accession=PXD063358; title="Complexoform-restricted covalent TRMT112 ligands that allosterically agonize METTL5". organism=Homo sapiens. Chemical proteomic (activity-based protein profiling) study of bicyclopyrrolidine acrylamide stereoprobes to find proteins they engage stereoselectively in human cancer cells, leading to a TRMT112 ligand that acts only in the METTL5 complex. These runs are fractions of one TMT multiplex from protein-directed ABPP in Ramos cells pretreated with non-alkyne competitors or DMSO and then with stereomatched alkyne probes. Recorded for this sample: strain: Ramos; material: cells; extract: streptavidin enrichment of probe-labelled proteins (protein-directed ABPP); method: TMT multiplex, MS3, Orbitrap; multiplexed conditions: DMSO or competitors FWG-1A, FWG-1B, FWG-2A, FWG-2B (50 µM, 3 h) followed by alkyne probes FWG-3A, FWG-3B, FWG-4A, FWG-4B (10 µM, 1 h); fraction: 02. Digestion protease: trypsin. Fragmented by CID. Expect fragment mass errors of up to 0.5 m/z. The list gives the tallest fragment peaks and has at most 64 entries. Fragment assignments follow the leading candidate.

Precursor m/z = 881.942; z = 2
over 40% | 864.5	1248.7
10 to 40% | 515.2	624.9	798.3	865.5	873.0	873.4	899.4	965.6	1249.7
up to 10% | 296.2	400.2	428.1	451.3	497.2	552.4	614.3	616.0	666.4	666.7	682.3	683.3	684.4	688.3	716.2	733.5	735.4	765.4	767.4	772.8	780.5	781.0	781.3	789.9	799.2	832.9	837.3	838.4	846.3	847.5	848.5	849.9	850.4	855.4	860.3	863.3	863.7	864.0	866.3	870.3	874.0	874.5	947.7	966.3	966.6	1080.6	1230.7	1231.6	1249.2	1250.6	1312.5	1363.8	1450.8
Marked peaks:
864.5: y5
1248.7: y9
965.6: y6
798.3: b8
515.2: b5
865.5: y5+i
873.0: p-18^2
899.4: b9
624.9: y9^2
497.2: b5-18
451.3: y1
1080.6: y7
1363.8: y10
1230.7: y9-18
1450.8: y11
683.3: b7
552.4: y2
780.5: b8-18
799.2: b8+i
296.2: b3-17
684.4: b7+i
1312.5: b13
400.2: b4
838.4: y13^2
767.4: y4
Top candidate: SPQSDPADTPTNTK[+304.2071] - near certain, 99%
Modifications: a TMTpro tag on K14
Calculated monoisotopic mass: 1761.8706 Da
Share of listed intensity explained: 70%
Bond coverage: 10 of 13
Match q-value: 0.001
Source protein: Proliferation marker protein Ki-67 (MKI67, P46013)
Position in protein: 1861-1874
Stretches of unproven order: P2-Q3, P6-A7, T11-N12